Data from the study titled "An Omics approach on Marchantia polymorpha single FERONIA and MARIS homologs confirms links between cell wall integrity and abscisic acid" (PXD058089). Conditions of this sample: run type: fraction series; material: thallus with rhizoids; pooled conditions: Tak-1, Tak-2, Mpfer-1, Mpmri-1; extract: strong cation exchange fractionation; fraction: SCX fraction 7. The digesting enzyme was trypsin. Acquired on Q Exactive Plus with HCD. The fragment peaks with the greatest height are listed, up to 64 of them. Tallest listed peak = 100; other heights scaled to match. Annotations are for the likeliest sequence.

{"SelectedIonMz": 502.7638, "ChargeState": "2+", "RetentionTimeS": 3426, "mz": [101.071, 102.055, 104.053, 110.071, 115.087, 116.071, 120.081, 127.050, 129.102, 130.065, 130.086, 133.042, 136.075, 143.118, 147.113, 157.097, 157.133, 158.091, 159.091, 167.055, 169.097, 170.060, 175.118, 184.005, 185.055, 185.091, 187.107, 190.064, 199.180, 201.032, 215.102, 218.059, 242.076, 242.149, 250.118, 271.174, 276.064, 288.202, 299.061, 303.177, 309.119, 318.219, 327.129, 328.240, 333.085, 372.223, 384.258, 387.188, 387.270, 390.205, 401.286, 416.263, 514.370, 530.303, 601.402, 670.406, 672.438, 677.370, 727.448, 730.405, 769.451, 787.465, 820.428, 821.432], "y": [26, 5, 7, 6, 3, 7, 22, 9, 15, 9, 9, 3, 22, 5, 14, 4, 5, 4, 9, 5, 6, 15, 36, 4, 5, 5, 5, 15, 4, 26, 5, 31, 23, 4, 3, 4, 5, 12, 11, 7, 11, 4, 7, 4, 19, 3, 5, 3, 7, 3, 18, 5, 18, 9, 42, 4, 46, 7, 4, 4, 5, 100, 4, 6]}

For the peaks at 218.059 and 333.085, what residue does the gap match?
The separation is 115.026, consistent with aspartate (D) at residue mass 115.027.

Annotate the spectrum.
y(1)+ +R	175.118
y(2)+ +L	288.202
y(3)+ +L	401.286
y(4)+ +I	514.370
y(5)+ +S	601.402
y(6)+ +A	672.438
y(7)+ +D	787.465
b(2)+ +GC(cam)	218.059
b(3)+ +D	333.085
y(1)-NH3+	158.091
y(2)-NH3+	271.174
y(3)-NH3+	384.258
y(7)-H2O+	769.451
a(2)+	190.064
internal C(cam)D	276.064
internal DASI	387.188
immonium C(cam)	133.042

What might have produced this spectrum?
GC(cam)DASILLR
Est. probability: 0.99
Close rivals: none found